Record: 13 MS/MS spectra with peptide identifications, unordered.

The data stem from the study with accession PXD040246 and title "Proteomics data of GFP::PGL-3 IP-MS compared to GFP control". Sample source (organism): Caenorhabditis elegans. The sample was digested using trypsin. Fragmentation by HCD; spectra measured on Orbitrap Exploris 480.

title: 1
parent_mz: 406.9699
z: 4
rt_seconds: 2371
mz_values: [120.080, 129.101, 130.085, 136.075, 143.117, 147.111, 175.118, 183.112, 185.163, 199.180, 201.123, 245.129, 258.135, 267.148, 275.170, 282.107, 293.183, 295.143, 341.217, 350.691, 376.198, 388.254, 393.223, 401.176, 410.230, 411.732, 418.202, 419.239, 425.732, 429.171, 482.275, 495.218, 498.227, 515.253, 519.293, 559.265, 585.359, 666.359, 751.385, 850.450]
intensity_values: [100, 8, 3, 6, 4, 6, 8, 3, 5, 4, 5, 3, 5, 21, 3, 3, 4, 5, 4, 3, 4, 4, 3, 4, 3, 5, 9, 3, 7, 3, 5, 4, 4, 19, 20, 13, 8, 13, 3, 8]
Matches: {"GKWHELVIFPNER": "99%"}
PTMs: none
Theoretical neutral mass: 1623.8522 Da
Marked peaks:
imm. F: 120.080
y4: 515.253
y3: 418.202
b7: 850.450
y1: 175.118
b7²⁺: 425.732
b8²⁺: 482.275
y4²⁺: 258.135
y4-NH3: 498.227
b6²⁺: 376.198
y3-NH3: 401.176
b6: 751.385
internal-FP: 245.129

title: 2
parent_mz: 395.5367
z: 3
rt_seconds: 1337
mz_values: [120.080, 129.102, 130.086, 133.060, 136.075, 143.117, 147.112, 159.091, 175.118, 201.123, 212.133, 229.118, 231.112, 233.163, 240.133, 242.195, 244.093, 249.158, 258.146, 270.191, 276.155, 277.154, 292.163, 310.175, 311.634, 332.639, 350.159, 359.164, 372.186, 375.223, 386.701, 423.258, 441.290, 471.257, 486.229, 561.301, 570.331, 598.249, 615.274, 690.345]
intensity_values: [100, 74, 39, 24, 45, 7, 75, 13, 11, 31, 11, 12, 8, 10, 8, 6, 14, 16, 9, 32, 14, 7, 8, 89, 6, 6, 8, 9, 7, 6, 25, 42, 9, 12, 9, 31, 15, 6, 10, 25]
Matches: {"DQKNEFIYK": "99%"}
PTMs: none
Theoretical neutral mass: 1183.5873 Da
Marked peaks:
imm. F: 120.080
y2: 310.175
y1: 147.112
y1-H2O: 129.102
imm. Y: 136.075
y3: 423.258
y1-NH3: 130.086
y4: 570.331
b2: 244.093
y7²⁺: 471.257
y3²⁺: 212.133
b5: 615.274
b4: 486.229
y2-H2O: 292.163
y4-NH3²⁺: 277.154
b3: 372.186
b5-NH3: 598.249

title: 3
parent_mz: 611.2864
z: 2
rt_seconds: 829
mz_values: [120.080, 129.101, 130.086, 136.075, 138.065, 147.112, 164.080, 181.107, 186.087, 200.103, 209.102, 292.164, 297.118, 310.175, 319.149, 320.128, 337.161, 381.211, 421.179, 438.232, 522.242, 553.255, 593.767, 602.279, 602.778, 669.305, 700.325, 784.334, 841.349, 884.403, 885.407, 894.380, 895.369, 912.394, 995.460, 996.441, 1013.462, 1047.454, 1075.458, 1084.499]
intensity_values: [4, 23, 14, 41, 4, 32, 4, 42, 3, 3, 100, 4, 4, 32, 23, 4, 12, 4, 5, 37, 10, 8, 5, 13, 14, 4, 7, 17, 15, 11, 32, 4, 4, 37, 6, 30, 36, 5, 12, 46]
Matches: {"HAQGQFDGAYK": "99%"}
PTMs: none
Theoretical neutral mass: 1220.5574 Da
Marked peaks:
b2: 209.102
y10: 1084.499
a2: 181.107
imm. Y: 136.075
b9: 912.394
y4: 438.232
y9: 1013.462
y2: 310.175
y8: 885.407
y1: 147.112
y9-NH3: 996.441
y1-H2O: 129.101
b3-H2O: 319.149
b7: 784.334
b8: 841.349
precursor-NH3²⁺: 602.778
y1-NH3: 130.086
precursor-H2O²⁺: 602.279
b10: 1075.458
b3: 337.161
b5: 522.242
y5: 553.255
y6: 700.325
y9-H2O: 995.460
b8²⁺: 421.179
a10: 1047.454
b9-NH3: 895.369
y2-H2O: 292.164
b6: 669.305
b3-NH3: 320.128
b9-H2O: 894.380
y3: 381.211
imm. F: 120.080
internal-QG: 186.087
internal-AQ: 200.103

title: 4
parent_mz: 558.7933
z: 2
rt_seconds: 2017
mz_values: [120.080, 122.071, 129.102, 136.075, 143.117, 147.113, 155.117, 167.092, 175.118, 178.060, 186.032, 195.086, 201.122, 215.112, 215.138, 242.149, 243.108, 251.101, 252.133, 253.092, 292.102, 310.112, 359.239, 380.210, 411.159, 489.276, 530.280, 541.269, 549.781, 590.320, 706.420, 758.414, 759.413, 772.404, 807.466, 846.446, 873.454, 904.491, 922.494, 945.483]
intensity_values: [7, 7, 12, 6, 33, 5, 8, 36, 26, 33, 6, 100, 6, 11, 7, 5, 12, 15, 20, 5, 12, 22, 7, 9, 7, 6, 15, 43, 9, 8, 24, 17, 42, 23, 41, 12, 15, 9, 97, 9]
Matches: {"GHDTFSILAR": "99%"}
PTMs: none
Theoretical neutral mass: 1115.5724 Da
Marked peaks:
b2: 195.086
y8: 922.494
y7: 807.466
a2: 167.092
y1: 175.118
y6: 706.420
b3: 310.112
y9²⁺: 530.280
b3-H2O: 292.102
y8-H2O: 904.491
precursor-H2O²⁺: 549.781
imm. F: 120.080
b4: 411.159
y3: 359.239
internal-SI: 201.122
internal-HD: 253.092

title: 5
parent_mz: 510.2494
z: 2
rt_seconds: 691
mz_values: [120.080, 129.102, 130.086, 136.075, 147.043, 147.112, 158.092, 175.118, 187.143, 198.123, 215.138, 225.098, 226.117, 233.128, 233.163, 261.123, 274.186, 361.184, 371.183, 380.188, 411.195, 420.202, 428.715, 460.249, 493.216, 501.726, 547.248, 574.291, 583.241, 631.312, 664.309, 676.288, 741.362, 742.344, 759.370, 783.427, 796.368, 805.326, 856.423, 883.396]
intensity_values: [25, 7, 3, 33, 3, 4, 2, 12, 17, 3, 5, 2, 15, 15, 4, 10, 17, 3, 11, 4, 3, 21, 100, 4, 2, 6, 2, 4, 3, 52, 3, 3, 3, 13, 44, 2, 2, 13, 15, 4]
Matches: {"YPQGNGEVR": "99%"}
PTMs: none
Theoretical neutral mass: 1018.4832 Da
Marked peaks:
y8²⁺: 428.715
y6: 631.312
y7: 759.370
imm. Y: 136.075
y8-NH3²⁺: 420.202
y2: 274.186
a2: 233.128
y8: 856.423
internal-PQ: 226.117
y7-NH3: 742.344
y1: 175.118
y7-H2O²⁺: 371.183
b2: 261.123
y5: 574.291
y4: 460.249
y7²⁺: 380.188
a3: 361.184
internal-PQ-CO: 198.123
internal-PQGNGE: 583.241
y7-H2O: 741.362
y1-NH3: 158.092

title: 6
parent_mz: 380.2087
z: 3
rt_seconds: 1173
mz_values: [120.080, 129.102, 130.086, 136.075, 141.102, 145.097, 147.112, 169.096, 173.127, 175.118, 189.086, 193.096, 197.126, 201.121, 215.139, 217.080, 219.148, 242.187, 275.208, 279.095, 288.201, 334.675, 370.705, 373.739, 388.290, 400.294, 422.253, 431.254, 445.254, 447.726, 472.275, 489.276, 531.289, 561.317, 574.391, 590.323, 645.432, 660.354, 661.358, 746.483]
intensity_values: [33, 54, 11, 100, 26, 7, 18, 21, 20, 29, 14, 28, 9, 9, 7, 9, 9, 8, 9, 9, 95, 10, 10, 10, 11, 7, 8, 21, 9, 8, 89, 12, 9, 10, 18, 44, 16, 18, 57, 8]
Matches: {"GGYDTASVLKK": "99%"}
PTMs: none
Theoretical neutral mass: 1137.6030 Da
Marked peaks:
imm. Y: 136.075
y1-H2O: 129.102
y8²⁺: 431.254
y1: 147.112
y5: 574.391
y6: 645.432
y1-NH3: 130.086
y3: 388.290
y7²⁺: 373.739
y2: 275.208
y7: 746.483
y8-H2O²⁺: 422.253

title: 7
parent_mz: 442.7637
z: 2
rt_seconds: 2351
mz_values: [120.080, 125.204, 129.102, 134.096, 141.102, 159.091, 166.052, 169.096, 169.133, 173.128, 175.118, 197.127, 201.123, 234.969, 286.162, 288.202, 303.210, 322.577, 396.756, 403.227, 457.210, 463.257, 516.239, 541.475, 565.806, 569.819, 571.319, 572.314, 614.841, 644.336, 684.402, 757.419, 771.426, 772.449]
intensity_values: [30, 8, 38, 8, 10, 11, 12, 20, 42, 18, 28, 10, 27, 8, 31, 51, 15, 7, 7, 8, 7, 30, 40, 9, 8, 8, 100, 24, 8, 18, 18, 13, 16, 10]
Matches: {"LSLPADLR": "99%"}
PTMs: none
Theoretical neutral mass: 883.5127 Da
Marked peaks:
y5: 571.319
y2: 288.202
y5²⁺: 286.162
y1: 175.118
b2: 201.123
internal-PA: 169.096
y6: 684.402
a2: 173.128
y7: 771.426
internal-PA-CO: 141.102
y3: 403.227

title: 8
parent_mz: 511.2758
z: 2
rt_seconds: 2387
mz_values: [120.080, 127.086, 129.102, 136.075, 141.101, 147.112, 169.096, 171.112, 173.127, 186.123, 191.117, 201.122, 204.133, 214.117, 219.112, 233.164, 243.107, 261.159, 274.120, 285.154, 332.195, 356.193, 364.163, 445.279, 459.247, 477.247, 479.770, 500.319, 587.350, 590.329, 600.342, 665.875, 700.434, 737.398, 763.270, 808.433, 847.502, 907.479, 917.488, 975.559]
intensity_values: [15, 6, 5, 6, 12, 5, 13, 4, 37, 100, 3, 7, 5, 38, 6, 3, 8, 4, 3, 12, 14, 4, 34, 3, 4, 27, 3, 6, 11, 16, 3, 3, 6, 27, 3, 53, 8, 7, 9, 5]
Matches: {"NVAFIIC[+57.0215]GK": "90%"}
PTMs: carbamidomethylation on C7
Theoretical neutral mass: 1020.5426 Da
Marked peaks:
a2: 186.123
y7: 808.433
b2: 214.117
y3: 364.163
y4: 477.247
y6: 737.398
y5: 590.329
imm. F: 120.080
internal-AFI: 332.195
b3: 285.154
internal-AF: 219.112
y1-H2O: 129.102
y1: 147.112
y2: 204.133
internal-FI: 261.159
internal-VA: 171.112
internal-FI-CO: 233.164
internal-IC[+57.0215]: 274.120
internal-AFII: 445.279
internal-AF-CO: 191.117

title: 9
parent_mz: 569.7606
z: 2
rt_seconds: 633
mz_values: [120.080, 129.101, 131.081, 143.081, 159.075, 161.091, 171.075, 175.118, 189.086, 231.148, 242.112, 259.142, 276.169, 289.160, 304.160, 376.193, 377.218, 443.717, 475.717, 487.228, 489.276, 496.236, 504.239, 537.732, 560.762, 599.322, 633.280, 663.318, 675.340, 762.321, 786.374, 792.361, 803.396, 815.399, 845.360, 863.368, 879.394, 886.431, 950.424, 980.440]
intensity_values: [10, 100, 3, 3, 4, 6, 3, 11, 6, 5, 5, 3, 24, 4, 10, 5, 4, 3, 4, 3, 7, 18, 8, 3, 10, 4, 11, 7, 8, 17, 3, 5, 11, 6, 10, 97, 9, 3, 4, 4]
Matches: {"ASTSENM[+15.9949]LNR": "90%"}
PTMs: oxidation on M7
Theoretical neutral mass: 1137.5084 Da
Marked peaks:
y1: 175.118
y7: 879.394
y5: 663.318
y7-CH4SO: 815.399
y6: 792.361
b3-H2O: 242.112
b2: 159.075
y8: 980.440
y2: 289.160
y5-CH4SO: 599.322
a2: 131.081

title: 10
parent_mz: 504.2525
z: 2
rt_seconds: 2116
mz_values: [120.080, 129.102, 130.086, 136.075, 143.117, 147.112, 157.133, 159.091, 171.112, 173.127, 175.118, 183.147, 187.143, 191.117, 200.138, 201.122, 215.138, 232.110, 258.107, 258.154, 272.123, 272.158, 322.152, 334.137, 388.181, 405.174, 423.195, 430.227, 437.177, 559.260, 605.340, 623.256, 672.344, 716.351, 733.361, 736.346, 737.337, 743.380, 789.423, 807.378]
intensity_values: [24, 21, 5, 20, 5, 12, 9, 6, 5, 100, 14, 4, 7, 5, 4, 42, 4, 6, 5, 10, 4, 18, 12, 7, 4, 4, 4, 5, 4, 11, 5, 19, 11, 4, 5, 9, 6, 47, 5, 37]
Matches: {"TVALWDM[+15.9949]R": "99%"}
PTMs: oxidation on M7
Theoretical neutral mass: 1006.4906 Da
Marked peaks:
a2: 173.127
y6-CH4SO: 743.380
b2: 201.122
y6: 807.378
y4: 623.256
b3: 272.158
y1: 175.118
y2: 322.152
y4-CH4SO: 559.260
y5-CH4SO: 672.344
y2-CH4SO: 258.154
y5: 736.346
imm. W: 159.091
internal-VA-CO: 143.117
internal-VA: 171.112
y3: 437.177

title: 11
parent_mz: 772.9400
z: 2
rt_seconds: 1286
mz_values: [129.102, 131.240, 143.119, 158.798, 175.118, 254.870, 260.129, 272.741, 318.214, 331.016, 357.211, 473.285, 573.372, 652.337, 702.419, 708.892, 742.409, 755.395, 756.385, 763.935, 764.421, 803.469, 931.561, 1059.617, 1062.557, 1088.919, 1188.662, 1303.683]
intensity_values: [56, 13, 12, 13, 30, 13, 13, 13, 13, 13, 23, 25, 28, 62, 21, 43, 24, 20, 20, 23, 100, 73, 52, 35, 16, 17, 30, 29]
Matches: {"KLDEQKTELATLR": "90%"}
PTMs: none
Theoretical neutral mass: 1543.8570 Da
Marked peaks:
precursor-NH3²⁺: 764.421
y7: 803.469
y11²⁺: 652.337
y8: 931.561
y12²⁺: 708.892
y9: 1059.617
y10: 1188.662
y1: 175.118
y11: 1303.683
y5: 573.372
b6: 742.409
b3: 357.211
precursor-H2O²⁺: 763.935
y6: 702.419

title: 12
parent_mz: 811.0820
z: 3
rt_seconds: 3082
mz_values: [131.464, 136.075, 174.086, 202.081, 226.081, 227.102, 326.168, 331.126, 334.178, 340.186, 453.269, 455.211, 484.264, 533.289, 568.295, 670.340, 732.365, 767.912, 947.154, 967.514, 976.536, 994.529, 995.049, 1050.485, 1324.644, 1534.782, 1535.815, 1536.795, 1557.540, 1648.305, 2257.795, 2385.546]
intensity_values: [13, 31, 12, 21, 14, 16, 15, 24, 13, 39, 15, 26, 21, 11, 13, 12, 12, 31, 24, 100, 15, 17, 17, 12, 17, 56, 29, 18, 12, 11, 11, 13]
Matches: {"NSENPEILPIDEIPTVHVESAK": "90%"}
PTMs: none
Theoretical neutral mass: 2430.2278 Da
Marked peaks:
y9: 967.514
y14: 1534.782
internal-PEI: 340.186
y14²⁺: 767.912
internal-PIDE: 455.211
b3: 331.126
b2: 202.081
y9²⁺: 484.264
y12: 1324.644
internal-PE: 227.102
internal-PEIL: 453.269
internal-PID: 326.168
internal-PIDEI: 568.295
a2: 174.086
y6: 670.340
y5: 533.289

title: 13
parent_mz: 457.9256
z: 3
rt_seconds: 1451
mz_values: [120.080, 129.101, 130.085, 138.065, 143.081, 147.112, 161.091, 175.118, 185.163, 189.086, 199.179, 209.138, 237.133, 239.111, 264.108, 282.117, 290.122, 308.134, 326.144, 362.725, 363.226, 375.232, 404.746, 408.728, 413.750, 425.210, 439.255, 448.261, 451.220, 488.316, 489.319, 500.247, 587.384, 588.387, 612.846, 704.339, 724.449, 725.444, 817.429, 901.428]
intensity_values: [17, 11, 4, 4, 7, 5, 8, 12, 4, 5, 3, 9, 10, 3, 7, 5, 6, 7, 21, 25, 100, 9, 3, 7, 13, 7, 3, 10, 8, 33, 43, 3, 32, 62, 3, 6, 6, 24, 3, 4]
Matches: {"FSKEEHIQLIK": "90%"}
PTMs: none
Theoretical neutral mass: 1370.7558 Da
Marked peaks:
imm. F: 120.080
y1-H2O: 129.101
y1: 147.112
y1-NH3: 130.085
y10²⁺: 612.846
b8²⁺: 500.247